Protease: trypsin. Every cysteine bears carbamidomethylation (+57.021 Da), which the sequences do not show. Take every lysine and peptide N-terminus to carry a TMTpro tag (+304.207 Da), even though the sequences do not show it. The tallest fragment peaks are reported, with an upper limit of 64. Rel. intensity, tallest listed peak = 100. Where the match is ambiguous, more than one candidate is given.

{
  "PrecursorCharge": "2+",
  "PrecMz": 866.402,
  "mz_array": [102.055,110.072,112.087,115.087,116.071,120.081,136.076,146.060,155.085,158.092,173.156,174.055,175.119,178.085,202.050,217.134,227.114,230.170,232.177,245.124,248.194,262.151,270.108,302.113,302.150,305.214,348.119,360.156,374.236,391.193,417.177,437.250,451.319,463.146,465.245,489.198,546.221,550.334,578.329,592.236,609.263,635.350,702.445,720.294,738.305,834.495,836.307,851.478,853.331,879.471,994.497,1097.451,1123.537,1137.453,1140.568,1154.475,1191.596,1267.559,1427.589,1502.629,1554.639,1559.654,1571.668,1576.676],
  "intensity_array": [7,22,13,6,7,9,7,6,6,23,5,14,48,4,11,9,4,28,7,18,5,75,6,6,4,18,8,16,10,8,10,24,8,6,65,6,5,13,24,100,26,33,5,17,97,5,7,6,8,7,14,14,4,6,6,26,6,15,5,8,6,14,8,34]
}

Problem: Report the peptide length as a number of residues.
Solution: 11 residues in total.

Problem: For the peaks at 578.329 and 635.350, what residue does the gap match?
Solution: Observed 57.021, residue mass 57.021, matched to glycine (G).

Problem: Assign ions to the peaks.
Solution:
175.119	y1
262.151	y2
391.193	y3
609.263	y4
738.305	y5
853.331	y6
1097.451	y8
1154.475	y9
1267.559	y10
465.245	b1
578.329	b2
635.350	b3
879.471	b5
994.497	b6
1123.537	b7
158.092	y1-NH3
245.124	y2-NH3
592.236	y4-NH3
720.294	y5-H2O
836.307	y6-NH3
1137.453	y9-NH3
437.250	a1
550.334	a2
851.478	a5
302.150	int GPF
348.119	int EW[Dioxidation]
360.156	int PFD
417.177	int GPFD
463.146	int DEW[Dioxidation]
489.198	int PFDE
102.055	E immonium
112.087	R-NH3 immonium
120.081	F immonium
305.214	intact tag

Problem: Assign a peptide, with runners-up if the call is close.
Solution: CLGPFDEW[Dioxidation]ESR (0.90)

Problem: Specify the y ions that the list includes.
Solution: y1, y2, y3, y4, y5, y6, y8, y9 and y10.